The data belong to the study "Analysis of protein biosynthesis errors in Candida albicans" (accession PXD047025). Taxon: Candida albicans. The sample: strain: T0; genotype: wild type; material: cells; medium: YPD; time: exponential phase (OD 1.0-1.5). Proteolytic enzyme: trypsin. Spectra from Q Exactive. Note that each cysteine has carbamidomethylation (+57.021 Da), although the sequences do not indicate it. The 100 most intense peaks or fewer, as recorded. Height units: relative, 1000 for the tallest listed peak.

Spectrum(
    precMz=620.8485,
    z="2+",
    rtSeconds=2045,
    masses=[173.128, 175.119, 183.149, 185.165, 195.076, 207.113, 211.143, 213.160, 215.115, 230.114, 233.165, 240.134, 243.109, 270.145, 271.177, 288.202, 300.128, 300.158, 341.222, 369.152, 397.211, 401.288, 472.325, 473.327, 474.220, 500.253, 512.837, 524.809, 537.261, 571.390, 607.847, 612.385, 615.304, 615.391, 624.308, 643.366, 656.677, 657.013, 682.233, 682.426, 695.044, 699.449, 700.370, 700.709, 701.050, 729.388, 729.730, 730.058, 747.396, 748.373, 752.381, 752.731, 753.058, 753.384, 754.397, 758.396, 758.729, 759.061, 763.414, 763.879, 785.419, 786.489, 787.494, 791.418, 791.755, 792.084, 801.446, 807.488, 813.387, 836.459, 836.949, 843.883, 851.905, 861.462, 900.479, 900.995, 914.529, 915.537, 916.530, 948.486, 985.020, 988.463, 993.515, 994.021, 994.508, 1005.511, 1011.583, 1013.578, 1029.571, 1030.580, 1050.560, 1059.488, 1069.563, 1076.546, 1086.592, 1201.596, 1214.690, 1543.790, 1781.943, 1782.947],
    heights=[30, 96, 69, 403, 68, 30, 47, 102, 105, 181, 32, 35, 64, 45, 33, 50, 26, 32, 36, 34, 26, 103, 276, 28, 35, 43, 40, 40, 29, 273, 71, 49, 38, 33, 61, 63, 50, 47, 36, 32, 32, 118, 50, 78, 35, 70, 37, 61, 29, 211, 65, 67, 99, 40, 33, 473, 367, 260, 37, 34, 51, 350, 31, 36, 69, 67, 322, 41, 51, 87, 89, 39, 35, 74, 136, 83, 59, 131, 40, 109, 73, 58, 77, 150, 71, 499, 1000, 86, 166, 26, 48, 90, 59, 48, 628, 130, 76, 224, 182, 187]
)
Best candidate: TQPIGELVQQK
Confidence in the match: 0.99
Next best: none found
Modifications: none
Chemical formula: C54H93N15O18
Theoretical neutral mass: 1239.6823 Da
Precursor error: +0.1 ppm
Matched intensity: 14%
Cleavages seen: 3 of 10
From protein: DNA polymerase epsilon noncatalytic subunit (HFL1, Q5AHY9)
Protein positions: 142-152
Species: Candida albicans
Neutral mass: 1239.682 Da
Peaks accounted for: 230.114 is b(2), 801.446 is y(7), 914.529 is y(8), 1011.583 is y(9)